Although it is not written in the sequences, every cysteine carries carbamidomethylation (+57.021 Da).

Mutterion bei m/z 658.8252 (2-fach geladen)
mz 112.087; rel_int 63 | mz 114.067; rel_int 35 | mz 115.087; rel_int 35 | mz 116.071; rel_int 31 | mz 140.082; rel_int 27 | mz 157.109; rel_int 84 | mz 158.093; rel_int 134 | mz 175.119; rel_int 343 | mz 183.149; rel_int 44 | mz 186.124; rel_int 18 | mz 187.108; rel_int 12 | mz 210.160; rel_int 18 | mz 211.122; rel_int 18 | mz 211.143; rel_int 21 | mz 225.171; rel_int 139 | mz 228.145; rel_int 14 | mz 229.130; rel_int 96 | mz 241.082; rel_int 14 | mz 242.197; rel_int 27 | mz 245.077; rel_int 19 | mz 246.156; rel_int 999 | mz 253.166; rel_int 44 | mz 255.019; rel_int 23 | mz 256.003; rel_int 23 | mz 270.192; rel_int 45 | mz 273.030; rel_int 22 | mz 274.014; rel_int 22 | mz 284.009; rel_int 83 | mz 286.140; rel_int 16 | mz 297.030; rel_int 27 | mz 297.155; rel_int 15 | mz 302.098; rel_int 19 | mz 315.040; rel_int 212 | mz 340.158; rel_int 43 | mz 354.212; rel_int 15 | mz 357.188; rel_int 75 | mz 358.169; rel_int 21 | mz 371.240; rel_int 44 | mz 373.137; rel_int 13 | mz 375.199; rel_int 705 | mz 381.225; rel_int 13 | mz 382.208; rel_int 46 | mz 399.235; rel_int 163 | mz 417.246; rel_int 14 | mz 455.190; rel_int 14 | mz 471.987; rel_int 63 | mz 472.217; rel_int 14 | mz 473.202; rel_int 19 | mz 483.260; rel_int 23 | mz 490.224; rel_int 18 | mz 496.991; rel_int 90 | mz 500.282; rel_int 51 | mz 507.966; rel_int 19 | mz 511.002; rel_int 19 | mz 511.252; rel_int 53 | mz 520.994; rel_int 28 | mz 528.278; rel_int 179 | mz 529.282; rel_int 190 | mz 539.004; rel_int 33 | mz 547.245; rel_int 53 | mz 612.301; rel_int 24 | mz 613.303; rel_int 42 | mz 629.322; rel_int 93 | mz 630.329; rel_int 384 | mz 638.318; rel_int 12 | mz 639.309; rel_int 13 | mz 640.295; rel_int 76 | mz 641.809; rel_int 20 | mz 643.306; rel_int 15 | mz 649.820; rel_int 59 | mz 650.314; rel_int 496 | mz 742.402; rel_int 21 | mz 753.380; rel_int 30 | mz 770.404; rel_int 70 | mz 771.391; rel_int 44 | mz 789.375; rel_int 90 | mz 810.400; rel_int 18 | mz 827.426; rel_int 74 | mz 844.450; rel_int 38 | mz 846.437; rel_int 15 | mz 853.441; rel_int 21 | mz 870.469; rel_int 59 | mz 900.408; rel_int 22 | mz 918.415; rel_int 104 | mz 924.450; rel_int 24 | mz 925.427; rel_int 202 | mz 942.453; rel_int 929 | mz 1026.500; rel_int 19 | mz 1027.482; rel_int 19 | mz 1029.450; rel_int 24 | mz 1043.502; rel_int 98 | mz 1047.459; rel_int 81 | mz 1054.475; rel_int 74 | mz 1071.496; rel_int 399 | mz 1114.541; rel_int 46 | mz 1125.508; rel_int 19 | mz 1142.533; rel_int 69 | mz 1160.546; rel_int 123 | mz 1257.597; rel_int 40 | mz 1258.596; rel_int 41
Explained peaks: 175.119 y1; 246.156 y2; 375.199 y3; 490.224 y4; 547.245 y5; 789.375 y7; 918.415 y8; 1047.459 y9; 1160.546 y10; 270.192 b2; 399.235 b3; 528.278 b4; 770.404 b6; 827.426 b7; 942.453 b8; 1071.496 b9; 1142.533 b10; 157.109 y1-18; 158.093 y1-17; 228.145 y2-18; 229.130 y2-17; 357.188 y3-18; 358.169 y3-17; 472.217 y4-18; 473.202 y4-17; 643.306 y6-17; 900.408 y8-18; 1029.450 y9-18; 253.166 b2-17; 381.225 b3-18; 382.208 b3-17; 511.252 b4-17; 639.309 b5-18; 640.295 b5-17; 753.380 b6-17; 810.400 b7-17; 924.450 b8-18; 925.427 b8-17; 1054.475 b9-17; 1125.508 b10-17; 242.197 a2; 371.240 a3; 500.282 a4; 1043.502 a9; 1114.541 a10; 649.820 precursor-18^2; 650.314 precursor-17^2; 245.077 int. DE; 286.140 int. LGD; 302.098 int. GDE; 373.137 int. GDEA; 112.087 immonium R-17
Candidate: RIEEELGDEAR (prob. 0.99)
Calculated monoisotopic mass: 1315.6368 Da | Precursor mass error: -0.7 ppm | Organism: Homo sapiens | Neutral mass: 1315.636 Da

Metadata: The sample comes from Homo sapiens. The peptide ions were fragmented by HCD.